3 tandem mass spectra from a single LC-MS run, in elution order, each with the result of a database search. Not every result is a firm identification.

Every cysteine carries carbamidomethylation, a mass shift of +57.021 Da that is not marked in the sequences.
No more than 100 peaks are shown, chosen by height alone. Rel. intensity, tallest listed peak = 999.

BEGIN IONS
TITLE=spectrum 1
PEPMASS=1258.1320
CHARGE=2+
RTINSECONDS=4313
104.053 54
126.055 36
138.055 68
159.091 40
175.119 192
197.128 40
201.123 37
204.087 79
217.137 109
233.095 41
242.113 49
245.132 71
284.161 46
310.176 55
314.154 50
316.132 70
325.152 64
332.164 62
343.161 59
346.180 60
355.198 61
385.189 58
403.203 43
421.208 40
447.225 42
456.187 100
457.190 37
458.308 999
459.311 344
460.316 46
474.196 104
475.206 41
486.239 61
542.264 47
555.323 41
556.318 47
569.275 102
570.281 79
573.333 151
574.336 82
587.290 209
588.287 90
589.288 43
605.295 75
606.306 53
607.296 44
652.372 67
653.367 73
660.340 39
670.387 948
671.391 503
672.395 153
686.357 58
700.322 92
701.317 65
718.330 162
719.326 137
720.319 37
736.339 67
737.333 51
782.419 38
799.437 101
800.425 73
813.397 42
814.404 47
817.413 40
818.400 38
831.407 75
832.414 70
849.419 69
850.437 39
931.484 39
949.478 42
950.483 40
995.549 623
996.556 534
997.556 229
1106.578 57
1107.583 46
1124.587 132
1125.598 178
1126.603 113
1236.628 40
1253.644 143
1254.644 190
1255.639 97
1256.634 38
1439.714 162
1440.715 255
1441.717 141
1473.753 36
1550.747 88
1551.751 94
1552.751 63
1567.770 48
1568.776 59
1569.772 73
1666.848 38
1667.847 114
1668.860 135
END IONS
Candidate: MLSATTMIVQWEEPVEPN(deam)GLIR [firm, 99%]
Labelled peaks:
| m/z | ion |
|---|---|
| 104.053 | M immonium |
| 159.091 | W immonium |
| 175.119 | y1+ |
| 197.128 | int. PV |
| 201.123 | int. LS |
| 217.137 | a2+ |
| 233.095 | int. TM |
| 245.132 | b2+ |
| 314.154 | b3-H2O+ |
| 332.164 | b3+ |
| 346.180 | int. TMI |
| 385.189 | b4-H2O+ |
| 403.203 | b4+ |
| 447.225 | int. TTMI |
| 458.308 | y4+ |
| 459.311 | y4+ isotope |
| 460.316 | y4+ 2nd isotope |
| 486.239 | b5-H2O+ |
| 573.333 | y5+ |
| 574.336 | y5+ isotope |
| 587.290 | b6-H2O+ |
| 605.295 | b6+ |
| 653.367 | y6-NH3+ |
| 670.387 | y6+ |
| 671.391 | y6+ isotope |
| 672.395 | y6+ 2nd isotope |
| 718.330 | b7-H2O+ |
| 736.339 | b7+ |
| 799.437 | y7+ |
| 831.407 | b8-H2O+ |
| 832.414 | b8-H2O+ isotope |
| 849.419 | b8+ |
| 995.549 | y9+ |
| 996.556 | y9+ isotope |
| 997.556 | y9+ 2nd isotope |
| 1106.578 | y10-H2O+ |
| 1107.583 | y10-H2O+ isotope |
| 1124.587 | y10+ |
| 1125.598 | y10+ isotope |
| 1126.603 | y10+ 2nd isotope |
| 1253.644 | y11+ |
| 1254.644 | y11+ isotope |
| 1255.639 | y11+ 2nd isotope |
| 1256.634 | y11+ 3rd isotope |
| 1439.714 | y12+ |
| 1440.715 | y12+ isotope |
| 1441.717 | y12+ 2nd isotope |
| 1550.747 | y13-NH3+ |
| 1551.751 | y13-NH3+ isotope |
| 1552.751 | y13-NH3+ 2nd isotope |
| 1567.770 | y13+ |
| 1568.776 | y13+ isotope |
| 1569.772 | y13+ 2nd isotope |
| 1666.848 | y14+ |

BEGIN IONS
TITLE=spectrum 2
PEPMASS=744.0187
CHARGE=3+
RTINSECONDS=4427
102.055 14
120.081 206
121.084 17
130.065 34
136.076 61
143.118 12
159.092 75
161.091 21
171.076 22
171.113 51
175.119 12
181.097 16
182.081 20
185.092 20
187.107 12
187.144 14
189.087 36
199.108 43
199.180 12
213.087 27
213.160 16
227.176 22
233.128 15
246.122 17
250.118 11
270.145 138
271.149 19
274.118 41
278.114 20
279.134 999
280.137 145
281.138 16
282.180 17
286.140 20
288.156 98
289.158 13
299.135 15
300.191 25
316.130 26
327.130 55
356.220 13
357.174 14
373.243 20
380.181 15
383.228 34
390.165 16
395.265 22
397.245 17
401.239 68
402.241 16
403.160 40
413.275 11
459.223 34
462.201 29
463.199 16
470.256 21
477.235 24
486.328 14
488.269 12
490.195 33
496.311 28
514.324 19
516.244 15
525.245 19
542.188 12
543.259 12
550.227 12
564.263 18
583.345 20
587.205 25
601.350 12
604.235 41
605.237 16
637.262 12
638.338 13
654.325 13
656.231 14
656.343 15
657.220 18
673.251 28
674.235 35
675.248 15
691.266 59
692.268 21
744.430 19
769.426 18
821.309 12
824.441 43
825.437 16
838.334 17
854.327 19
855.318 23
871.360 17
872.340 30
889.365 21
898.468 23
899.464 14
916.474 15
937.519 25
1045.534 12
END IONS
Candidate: TSVLLSWEFPDNYNSPTPY [firm, 99%]
Labelled peaks:
| m/z | ion |
|---|---|
| 102.055 | E immonium |
| 120.081 | F immonium |
| 121.084 | F immonium isotope |
| 136.076 | Y immonium |
| 159.092 | W immonium |
| 161.091 | a2+ |
| 171.076 | b2-H2O+ |
| 171.113 | int. PT-CO |
| 181.097 | int. PT-H2O |
| 182.081 | y1+ |
| 185.092 | int. SP |
| 187.107 | int. SV |
| 189.087 | b2+ |
| 199.108 | int. PT |
| 199.180 | int. LL-CO |
| 213.087 | int. PD |
| 213.160 | int. VL |
| 227.176 | int. LL |
| 246.122 | int. SW-CO |
| 250.118 | int. NY-CO |
| 270.145 | b3-H2O+ |
| 271.149 | b3-H2O+ isotope |
| 274.118 | int. SW |
| 278.114 | int. NY |
| 279.134 | y2+ |
| 280.137 | y2+ isotope |
| 281.138 | y2+ 2nd isotope |
| 282.180 | int. SVL-H2O |
| 286.140 | int. SPT |
| 288.156 | b3+ |
| 289.158 | b3+ isotope |
| 299.135 | int. NSP |
| 300.191 | int. SVL |
| 316.130 | int. WE |
| 327.130 | int. PDN |
| 373.243 | a4+ |
| 380.181 | y3+ |
| 383.228 | b4-H2O+ |
| 401.239 | b4+ |
| 402.241 | b4+ isotope |
| 403.160 | int. SWE |
| 413.275 | int. SVLL |
| 459.223 | y4-H2O+ |
| 462.201 | int. YNSP |
| 463.199 | int. WEF |
| 477.235 | y4+ |
| 486.328 | a5+ |
| 490.195 | int. PDNY |
| 496.311 | b5-H2O+ |
| 514.324 | b5+ |
| 516.244 | int. LSWE |
| 550.227 | int. SWEF |
| 564.263 | y5+ |
| 583.345 | b6-H2O+ |
| 601.350 | b6+ |
| 604.235 | int. PDNYN |
| 605.237 | int. PDNYN isotope |
| 691.266 | int. PDNYNS |
| 692.268 | int. PDNYNS isotope |
| 769.426 | b7-H2O+ |
| 898.468 | b8-H2O+ |
| 899.464 | b8-H2O+ isotope |
| 916.474 | b8+ |
| 1045.534 | b9-H2O+ |

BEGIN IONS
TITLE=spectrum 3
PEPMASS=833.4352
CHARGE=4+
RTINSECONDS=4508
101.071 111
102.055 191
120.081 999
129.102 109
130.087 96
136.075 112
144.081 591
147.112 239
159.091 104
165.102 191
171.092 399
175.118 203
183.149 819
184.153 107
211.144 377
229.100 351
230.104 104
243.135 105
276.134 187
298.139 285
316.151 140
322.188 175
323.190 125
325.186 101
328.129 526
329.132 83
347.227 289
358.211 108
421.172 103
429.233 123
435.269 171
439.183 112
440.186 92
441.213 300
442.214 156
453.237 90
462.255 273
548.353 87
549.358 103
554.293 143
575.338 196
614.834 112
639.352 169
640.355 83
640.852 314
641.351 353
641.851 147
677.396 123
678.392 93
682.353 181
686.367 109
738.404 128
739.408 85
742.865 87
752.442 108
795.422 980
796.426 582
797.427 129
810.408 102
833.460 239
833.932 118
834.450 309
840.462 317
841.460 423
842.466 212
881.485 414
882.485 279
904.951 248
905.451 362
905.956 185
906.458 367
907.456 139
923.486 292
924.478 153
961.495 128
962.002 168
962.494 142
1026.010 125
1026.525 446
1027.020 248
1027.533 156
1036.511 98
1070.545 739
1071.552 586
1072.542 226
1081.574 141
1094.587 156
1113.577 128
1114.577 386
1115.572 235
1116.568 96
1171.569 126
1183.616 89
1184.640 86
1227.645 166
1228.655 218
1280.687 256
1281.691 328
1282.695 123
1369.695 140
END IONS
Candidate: (fo)-WELLQQMNVGTRPINLEPIFQGYIDSLK [tentative, 60%]; else WELLQQMNVGT(fo)RPINLEPIFQGYIDSLK [speculative, 25%]
Same sequence; the site is what is uncertain.
Labelled peaks (first sequence):
| m/z | ion |
|---|---|
| 101.071 | Q immonium |
| 102.055 | E immonium |
| 120.081 | F immonium |
| 129.102 | y1-H2O+ |
| 130.087 | y1-NH3+ |
| 136.075 | Y immonium |
| 147.112 | y1+ |
| 159.091 | W immonium |
| 298.139 | int. IDS-H2O |
| 316.151 | int. IDS |
| 325.186 | int. PIN |
| 347.227 | y3+ |
| 358.211 | int. PIF |
| 429.233 | int. IDSL |
| 453.237 | y8-H2O++ |
| 462.255 | y4+ |
| 575.338 | y5+ |
| 640.852 | y11++ |
| 641.351 | y11++ isotope |
| 641.851 | y11++ 2nd isotope |
| 738.404 | y6+ |
| 739.408 | y6+ isotope |
| 742.865 | b12++ |
| 795.422 | y7+ |
| 796.426 | y7+ isotope |
| 797.427 | y7+ 2nd isotope |
| 810.408 | y14-NH3++ |
| 904.951 | b15++ |
| 905.451 | b15++ isotope |
| 905.956 | b15++ 2nd isotope |
| 906.458 | y8-NH3+ |
| 907.456 | y8-NH3+ isotope |
| 923.486 | y8+ |
| 961.495 | b16++ |
| 962.002 | b16++ isotope |
| 1026.010 | b17++ |
| 1070.545 | y9+ |
| 1071.552 | y9+ isotope |
| 1183.616 | y10+ |
| 1280.687 | y11+ |
| 1281.691 | y11+ isotope |
| 1282.695 | y11+ 2nd isotope |
| 1369.695 | b23-H2O++ |

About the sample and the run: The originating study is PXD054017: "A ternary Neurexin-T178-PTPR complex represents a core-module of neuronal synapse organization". Species listed for the study: Mus musculus and Rattus norvegicus. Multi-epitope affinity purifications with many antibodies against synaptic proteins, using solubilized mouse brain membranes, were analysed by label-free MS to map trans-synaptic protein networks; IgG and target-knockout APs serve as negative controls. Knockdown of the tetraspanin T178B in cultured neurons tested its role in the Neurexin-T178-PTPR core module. Cleaved with trypsin.